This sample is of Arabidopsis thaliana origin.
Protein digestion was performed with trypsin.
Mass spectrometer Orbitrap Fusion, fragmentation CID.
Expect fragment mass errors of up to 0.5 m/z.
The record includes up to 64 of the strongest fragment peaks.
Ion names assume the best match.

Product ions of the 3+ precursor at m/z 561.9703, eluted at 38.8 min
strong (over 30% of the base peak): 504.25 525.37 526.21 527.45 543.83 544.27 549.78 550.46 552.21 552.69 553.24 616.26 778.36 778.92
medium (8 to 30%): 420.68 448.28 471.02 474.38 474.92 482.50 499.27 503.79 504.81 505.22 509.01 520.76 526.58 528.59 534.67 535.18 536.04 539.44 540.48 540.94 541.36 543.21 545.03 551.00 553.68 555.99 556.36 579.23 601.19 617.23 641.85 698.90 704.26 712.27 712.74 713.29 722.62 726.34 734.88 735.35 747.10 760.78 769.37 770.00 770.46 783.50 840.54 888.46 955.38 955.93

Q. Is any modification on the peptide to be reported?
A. No, there is none to report.

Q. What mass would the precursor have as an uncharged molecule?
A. It comes to 1682.889 Da, via (m/z − 1.00728) × 3.

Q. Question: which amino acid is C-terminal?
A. Lysine (K)

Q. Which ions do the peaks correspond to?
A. 420.68 [y7 2+], 616.26 [b6], 617.23 [b6 13C], 641.85 [y11 2+], 726.34 [y6], 734.88 [y13 2+], 769.37 [b14 2+ or y14-H2O 2+], 778.36 [y14 2+], 840.54 [y7], 955.38 [y8]

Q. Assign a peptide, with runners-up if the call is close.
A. KSADTLIDNDTHLIK (confident)

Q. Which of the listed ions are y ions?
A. y6, y7, y8, y11, y13 and y14.

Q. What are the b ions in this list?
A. b6.